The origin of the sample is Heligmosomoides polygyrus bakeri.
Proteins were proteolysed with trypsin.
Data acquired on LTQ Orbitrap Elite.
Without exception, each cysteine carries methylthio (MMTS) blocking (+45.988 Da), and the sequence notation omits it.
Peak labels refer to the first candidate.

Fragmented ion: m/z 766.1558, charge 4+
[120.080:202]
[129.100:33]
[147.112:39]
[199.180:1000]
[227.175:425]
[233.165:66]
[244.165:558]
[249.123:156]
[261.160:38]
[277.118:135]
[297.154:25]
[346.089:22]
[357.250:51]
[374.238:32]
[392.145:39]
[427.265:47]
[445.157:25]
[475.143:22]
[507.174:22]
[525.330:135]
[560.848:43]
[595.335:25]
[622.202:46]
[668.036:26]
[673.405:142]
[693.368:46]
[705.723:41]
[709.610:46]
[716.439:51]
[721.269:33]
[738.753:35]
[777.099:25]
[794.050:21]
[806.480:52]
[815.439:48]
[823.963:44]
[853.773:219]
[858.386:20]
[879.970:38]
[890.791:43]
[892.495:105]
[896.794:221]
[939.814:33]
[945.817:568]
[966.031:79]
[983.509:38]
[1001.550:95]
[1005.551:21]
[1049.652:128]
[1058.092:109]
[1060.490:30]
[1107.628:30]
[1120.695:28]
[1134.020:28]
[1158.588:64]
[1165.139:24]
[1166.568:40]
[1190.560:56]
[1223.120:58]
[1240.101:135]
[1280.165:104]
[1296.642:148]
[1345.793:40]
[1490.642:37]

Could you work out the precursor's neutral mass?
Computed: 3060.594 Da. Method: (m/z − 1.00728) × 4.

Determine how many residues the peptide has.
27 residues in total.

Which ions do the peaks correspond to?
[(147.112, "y1 +K"), (244.165, "y2 +P"), (357.250, "y3 +I"), (427.265, "y7²⁺"), (1049.652, "y9 +PV"), (525.330, "y9²⁺"), (1120.695, "y10 +A"), (560.848, "y10²⁺"), (1345.793, "y12 +PQ"), (673.405, "y12²⁺"), (823.963, "y15²⁺ +DVS"), (892.495, "y16²⁺ +H"), (595.335, "y16³⁺"), (966.031, "y17²⁺ +F"), (1001.550, "y18²⁺ +A"), (668.036, "y18³⁺"), (1058.092, "y19²⁺ +L"), (705.723, "y19³⁺"), (1107.628, "y20²⁺ +V"), (738.753, "y20³⁺"), (1165.139, "y21²⁺ +D"), (777.099, "y21³⁺"), (815.439, "y22³⁺ +D"), (1280.165, "y23²⁺ +D"), (853.773, "y23³⁺"), (896.794, "y24³⁺ +E"), (945.817, "y25³⁺ +F"), (709.610, "y25⁴⁺"), (983.509, "y26³⁺ +I"), (227.175, "b2 +II"), (199.180, "a2"), (233.165, "IF-CO internal"), (249.123, "FE-CO internal"), (261.160, "IF internal"), (277.118, "FE internal"), (297.154, "PQA internal"), (346.089, "DDD internal"), (392.145, "FED internal"), (445.157, "DDDV internal"), (507.174, "FEDD internal"), (120.080, "imm. F")]

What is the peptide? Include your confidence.
1. IIFEDDDVLAFHDVSPQAPVHFLVIPK 0.99